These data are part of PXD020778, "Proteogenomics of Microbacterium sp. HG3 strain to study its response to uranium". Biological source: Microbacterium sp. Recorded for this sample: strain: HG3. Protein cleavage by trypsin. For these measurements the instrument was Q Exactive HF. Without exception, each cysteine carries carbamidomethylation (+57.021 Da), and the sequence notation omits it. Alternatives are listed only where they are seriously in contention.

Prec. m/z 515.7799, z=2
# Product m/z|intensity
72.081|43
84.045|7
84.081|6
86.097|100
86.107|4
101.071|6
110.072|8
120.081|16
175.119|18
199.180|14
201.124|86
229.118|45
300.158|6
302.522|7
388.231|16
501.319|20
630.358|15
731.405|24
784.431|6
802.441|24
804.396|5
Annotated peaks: 175.119 y(1) +R, 388.231 y(4) +GVG, 501.319 y(5) +L, 630.358 y(6) +E, 731.405 y(7) +T, 802.441 y(8) +A, 229.118 b(2) +DL, 300.158 b(3) +A, 784.431 y(8)-18, 201.124 a(2), 72.081 immonium V, 84.045 immonium E-18, 86.097 immonium L/I
Peptide call: DLATELGVGR 99%
Elemental formula: C43H75N13O16
Intensity explained: 86%
Precursor neutral mass: 1029.545 Da
Order taken from the database: D1-L2, G7-G9